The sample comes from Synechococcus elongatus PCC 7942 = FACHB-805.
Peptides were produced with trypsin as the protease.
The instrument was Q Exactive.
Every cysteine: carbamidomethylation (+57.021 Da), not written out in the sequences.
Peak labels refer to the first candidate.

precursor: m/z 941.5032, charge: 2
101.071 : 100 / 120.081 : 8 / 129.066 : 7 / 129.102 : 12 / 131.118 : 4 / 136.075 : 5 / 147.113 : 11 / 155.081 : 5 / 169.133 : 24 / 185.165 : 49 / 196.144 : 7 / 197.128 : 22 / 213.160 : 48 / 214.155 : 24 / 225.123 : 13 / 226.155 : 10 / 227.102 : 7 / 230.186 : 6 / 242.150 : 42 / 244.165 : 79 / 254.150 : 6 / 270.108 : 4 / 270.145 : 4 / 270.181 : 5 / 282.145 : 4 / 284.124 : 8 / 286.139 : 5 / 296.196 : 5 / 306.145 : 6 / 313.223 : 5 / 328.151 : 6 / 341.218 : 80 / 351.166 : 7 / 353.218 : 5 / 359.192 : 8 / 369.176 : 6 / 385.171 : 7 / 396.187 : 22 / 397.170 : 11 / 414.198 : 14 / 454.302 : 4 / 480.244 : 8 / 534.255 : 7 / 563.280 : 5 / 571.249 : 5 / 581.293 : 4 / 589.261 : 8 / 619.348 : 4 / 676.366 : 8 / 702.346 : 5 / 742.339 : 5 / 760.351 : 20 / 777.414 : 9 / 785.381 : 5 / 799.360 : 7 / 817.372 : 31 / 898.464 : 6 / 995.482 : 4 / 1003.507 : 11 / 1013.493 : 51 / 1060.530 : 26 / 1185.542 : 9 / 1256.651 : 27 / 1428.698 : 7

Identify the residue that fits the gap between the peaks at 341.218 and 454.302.
The difference is 113.084, which corresponds to leucine or isoleucine (L/I), residue mass 113.084.

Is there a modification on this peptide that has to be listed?
No, none to report.

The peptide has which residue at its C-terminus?
It is lysine (K).

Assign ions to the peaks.
y1 147.113, y2 244.165, y3 359.192, y5 619.348, y6 676.366, y7 777.414, y9 1003.507, y10 1060.530, y12 1256.651, y14 1428.698, b2 213.160, b3 341.218, b4 454.302, y1-H2O 129.102, y2-H2O 226.155, a2 185.165, a3 313.223, internal PVG 254.150, internal GDP 270.108, internal GPE 284.124, internal IGD 286.139, internal TGF 306.145, internal PET 328.151, internal GDPV 369.176, internal GPET 385.171, internal QIGD 414.198, internal PVGPE 480.244, internal PVGPET 581.293, imm(Q) 101.071, imm(F) 120.081

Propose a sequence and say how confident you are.
VLQIGDPVGPETGFIDPK (confidence 99%)

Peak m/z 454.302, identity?
Identity of m/z 454.302: b4 - the first 4 residues (VLQI), charge 1+.